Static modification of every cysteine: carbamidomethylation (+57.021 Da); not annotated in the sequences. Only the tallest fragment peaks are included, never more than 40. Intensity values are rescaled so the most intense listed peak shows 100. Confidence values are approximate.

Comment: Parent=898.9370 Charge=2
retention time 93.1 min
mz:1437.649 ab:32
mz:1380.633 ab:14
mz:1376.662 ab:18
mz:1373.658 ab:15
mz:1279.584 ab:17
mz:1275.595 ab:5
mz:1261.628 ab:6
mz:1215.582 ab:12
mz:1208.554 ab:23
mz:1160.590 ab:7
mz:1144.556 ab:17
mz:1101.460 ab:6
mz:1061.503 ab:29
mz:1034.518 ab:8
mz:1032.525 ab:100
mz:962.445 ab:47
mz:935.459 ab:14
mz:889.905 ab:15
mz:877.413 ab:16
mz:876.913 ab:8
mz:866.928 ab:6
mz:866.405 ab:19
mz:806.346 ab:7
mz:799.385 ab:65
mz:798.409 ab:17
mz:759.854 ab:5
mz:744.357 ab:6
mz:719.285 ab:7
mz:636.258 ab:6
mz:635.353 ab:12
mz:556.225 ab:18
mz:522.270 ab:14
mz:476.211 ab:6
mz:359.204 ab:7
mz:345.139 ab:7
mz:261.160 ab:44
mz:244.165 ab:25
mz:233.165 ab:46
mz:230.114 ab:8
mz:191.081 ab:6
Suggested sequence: FIVGTAM(+15.99)VYPEEAEPK
Confidence: 99%
Modified residues: oxidation on M7
Share of listed intensity explained: 57%
Protein match: DNA damage-binding protein 1 (DDB1, Q16531)
Protein positions: 829-844
Protein's organism: Homo sapiens
Neutral mass: 1795.859 Da
Residues whose order the peaks leave open: F1-I2, P10-E14, P15-K16
Fragment assignments: internal GTA 230.114, a2 233.165, y2 244.165, b2 261.160, internal PEEAE 556.225, y14-H2O^2+ 759.854, y7 799.385, y8 962.445, y9 1061.503, y10-CH4SO 1144.556, b11-CH4SO 1160.590, y10 1208.554, y11-CH4SO 1215.582, y11 1279.584, y13-CH4SO 1373.658, y12 1380.633, y13 1437.649

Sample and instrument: Species: Homo sapiens. Sample details: run type: fraction series; material: cell lysate tryptic digest; method: 2D SCX-RP UHPLC-MS/MS, long gradients; fraction: SCX 20 mM salt step. How were the ions fragmented? By HCD.